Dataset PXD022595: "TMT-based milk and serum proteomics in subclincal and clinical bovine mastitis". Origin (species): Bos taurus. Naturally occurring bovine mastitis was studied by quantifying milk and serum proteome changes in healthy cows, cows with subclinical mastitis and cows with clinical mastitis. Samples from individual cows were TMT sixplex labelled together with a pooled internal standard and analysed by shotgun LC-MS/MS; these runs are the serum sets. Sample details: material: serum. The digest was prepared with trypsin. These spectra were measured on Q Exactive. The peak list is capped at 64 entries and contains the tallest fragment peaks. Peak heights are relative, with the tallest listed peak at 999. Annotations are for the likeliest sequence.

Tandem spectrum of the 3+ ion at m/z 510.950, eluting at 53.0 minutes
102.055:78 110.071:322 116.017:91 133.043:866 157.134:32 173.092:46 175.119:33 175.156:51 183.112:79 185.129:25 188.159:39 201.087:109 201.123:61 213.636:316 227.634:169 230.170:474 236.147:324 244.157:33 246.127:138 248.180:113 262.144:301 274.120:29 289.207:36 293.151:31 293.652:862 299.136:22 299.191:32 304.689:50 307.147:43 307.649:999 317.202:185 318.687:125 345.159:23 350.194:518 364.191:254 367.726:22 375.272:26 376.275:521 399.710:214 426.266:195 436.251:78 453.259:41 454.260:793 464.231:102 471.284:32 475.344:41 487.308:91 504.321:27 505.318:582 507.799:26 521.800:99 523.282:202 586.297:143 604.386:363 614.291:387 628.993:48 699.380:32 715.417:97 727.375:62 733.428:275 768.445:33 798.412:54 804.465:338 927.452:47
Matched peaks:
376.275 → y1
505.318 → y2
604.386 → y3
733.428 → y4
804.465 → y5
317.202 → b1
454.260 → b2
227.634 → b2(2+)
614.291 → b3
307.649 → b3(2+)
727.375 → b4
364.191 → b4(2+)
798.412 → b5
399.710 → b5(2+)
927.452 → b6
464.231 → b6(2+)
487.308 → y2-H2O
244.157 → y2-H2O(2+)
715.417 → y4-H2O
436.251 → b2-H2O
289.207 → a1
426.266 → a2
586.297 → a3
699.380 → a4
157.134 → int IA-CO
173.092 → int AE-CO
185.129 → int IA
201.087 → int AE
246.127 → int C[Carbamidomethyl]I-CO
274.120 → int C[Carbamidomethyl]I
345.159 → int C[Carbamidomethyl]IA
102.055 → immonium E
110.071 → immonium H
133.043 → immonium C(cam)
230.170 → tag ion
Putative peptide: [TMT6plex]-SHC[Carbamidomethyl]IAEVEK[TMT6plex]
Conf.: secure, 99%
Molecular formula: C60[13C]8H113N15[15N]2O20S
Calculated monoisotopic mass: 1529.8278 Da
Source protein: Albumin (ALB, P02769)
Location: 310-318
Neutral mass: 1529.828 Da
Residues the ladder does not order: none